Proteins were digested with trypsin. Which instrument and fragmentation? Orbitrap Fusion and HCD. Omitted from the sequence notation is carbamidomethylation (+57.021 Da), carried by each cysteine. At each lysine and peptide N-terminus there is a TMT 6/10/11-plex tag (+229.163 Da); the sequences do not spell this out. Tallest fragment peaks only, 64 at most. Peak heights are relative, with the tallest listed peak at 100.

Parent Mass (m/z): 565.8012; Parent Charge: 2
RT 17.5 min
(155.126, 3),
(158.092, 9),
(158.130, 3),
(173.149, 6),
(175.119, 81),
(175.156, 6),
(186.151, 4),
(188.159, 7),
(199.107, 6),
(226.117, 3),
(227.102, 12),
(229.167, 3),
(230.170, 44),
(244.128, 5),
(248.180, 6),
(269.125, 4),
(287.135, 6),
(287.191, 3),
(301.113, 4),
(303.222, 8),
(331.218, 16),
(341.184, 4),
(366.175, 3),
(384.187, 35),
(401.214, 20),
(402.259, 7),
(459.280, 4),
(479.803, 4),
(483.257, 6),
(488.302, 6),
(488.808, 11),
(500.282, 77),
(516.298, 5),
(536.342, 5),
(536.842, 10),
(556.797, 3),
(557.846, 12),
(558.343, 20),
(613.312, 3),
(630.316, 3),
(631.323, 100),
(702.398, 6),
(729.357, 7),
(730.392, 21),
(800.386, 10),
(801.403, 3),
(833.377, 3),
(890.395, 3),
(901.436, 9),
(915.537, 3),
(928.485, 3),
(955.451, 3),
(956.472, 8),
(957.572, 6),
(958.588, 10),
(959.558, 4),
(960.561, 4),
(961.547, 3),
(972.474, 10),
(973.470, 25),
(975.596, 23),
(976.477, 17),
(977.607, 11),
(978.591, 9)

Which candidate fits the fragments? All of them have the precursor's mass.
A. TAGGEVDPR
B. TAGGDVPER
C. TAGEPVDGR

Answer: B
Matched fragment ions of the b and y series: 8 for A, 11 for B and 7 for C.

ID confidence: secure
Peak assignments:
y(1)-NH3: 158.092
y(1): 175.119
PE-CO internal: 199.107
PE internal: 227.102
cleaved tag: 230.170
y(2)-NH3: 287.135
AGGD internal: 301.113
a(1): 303.222
b(1): 331.218
y(3)-NH3: 384.187
y(3): 401.214
b(2): 402.259
b(3): 459.280
y(4)-NH3: 483.257
a(4): 488.302
y(4): 500.282
b(4): 516.298
prec-H2O++: 556.797
b(5)-H2O: 613.312
b(5): 631.323
a(6): 702.398
y(7): 729.357
b(6): 730.392
y(8): 800.386